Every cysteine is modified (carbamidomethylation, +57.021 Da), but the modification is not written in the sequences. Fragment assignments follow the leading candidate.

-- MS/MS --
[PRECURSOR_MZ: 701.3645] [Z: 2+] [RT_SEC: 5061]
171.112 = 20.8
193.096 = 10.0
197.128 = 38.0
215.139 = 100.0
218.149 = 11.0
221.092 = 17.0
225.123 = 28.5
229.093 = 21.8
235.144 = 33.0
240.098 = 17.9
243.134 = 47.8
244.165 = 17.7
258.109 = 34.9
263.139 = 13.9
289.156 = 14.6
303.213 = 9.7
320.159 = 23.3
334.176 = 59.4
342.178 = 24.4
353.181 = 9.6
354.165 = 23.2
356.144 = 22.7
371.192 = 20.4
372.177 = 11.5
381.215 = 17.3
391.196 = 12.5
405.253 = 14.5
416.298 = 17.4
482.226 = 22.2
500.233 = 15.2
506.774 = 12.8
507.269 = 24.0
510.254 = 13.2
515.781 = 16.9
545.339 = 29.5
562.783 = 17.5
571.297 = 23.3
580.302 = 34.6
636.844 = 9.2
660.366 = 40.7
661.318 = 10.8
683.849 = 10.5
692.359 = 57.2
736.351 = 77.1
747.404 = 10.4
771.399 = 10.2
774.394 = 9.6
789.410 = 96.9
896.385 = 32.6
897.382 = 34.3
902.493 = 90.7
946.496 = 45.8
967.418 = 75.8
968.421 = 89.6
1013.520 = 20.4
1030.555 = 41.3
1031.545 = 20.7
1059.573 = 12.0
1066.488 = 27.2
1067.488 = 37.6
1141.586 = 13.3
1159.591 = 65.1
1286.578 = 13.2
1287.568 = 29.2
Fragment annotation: a2 at 215.139, b2-18 at 225.123, internal EQ-18 at 240.098, b2 at 243.134, internal EQ at 258.109, y2 at 303.213, internal IEQ-18 at 353.181, b3-18 at 354.165, internal IEQ at 371.192, b3 at 372.177, y3 at 416.298, b4-18 at 482.226, b4 at 500.233, y8-18(2+) at 506.774, y8-17(2+) at 507.269, y8(2+) at 515.781, y4 at 545.339, y9-18(2+) at 571.297, y9(2+) at 580.302, y10(2+) at 636.844, y5 at 660.366, p-18(2+) at 692.359, y6-18 at 771.399, y6 at 789.410, y7 at 902.493, b8-18 at 968.421, y8-17 at 1013.520, y8 at 1030.555, y9-18 at 1141.586, y9 at 1159.591
Candidates, best first: {"EIEQLEDELRK": "99%"}
Mods: none
Error: -0.2 ppm
Explained intensity: 55%
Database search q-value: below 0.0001
Species: Aquifex aeolicus
Precursor neutral mass: 1400.714 Da
Stretches of unproven order: R10-K11
Likely co-fragmented peptide: IGYVACPEEYAK, charge 2, m/z 700.33; its peaks: b2 at 171.112, y2 at 218.149, b3 at 334.176, y3 at 381.215, y4 at 510.254, y6 at 736.351, y7 at 896.385, y8 at 967.418, y9 at 1066.488, y11 at 1286.578

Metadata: The sample under study is from Aquifex aeolicus. Proteolytic enzyme: trypsin. Spectra from Q Exactive, fragmentation method HCD.